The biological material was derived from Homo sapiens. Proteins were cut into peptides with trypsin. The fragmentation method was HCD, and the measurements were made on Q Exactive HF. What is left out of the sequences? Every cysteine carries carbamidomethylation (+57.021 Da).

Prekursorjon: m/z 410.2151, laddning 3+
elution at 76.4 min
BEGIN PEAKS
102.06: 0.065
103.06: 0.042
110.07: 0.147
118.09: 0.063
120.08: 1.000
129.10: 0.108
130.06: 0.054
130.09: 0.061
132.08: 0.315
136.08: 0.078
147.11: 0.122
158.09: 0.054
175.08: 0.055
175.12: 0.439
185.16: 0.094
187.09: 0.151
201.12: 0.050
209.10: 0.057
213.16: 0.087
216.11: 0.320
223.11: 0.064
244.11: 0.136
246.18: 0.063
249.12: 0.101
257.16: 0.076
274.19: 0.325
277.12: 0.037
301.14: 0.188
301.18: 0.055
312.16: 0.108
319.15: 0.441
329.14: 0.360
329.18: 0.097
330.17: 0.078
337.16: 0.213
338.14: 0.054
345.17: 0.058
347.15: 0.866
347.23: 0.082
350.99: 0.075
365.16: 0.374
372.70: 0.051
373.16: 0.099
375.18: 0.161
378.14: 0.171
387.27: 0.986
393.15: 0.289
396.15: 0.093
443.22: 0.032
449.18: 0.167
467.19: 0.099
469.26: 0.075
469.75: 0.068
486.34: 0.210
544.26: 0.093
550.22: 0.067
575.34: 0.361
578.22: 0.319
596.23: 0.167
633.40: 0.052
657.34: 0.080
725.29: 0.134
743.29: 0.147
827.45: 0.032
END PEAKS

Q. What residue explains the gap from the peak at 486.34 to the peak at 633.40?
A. A gap of 147.06 fits phenylalanine (F), residue mass 147.07.

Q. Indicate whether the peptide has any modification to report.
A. Negative.

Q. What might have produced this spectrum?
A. EEHAEFVLVR 99%

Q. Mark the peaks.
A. y1 (175.12), y2 (274.19), y3 (387.27), y4 (486.34), y5 (633.40), b3 (396.15), b4 (467.19), b5 (596.23), b6 (743.29), y1-NH3 (158.09), y2-NH3 (257.16), b3-H2O (378.14), b4-H2O (449.18), b5-H2O (578.22), b6-H2O (725.29), a1 (102.06), internal-VL-CO (185.16), internal-HA (209.10), internal-VL (213.16), internal-EF-CO (249.12), internal-EF (277.12), internal-EHA (338.14), imm. H (110.07), imm. F (120.08)

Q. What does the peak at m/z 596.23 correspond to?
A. The m/z 596.23 peak is b5, meaning the first 5 residues (EEHAE), charge 1+.

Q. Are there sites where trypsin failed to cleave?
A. None were missed.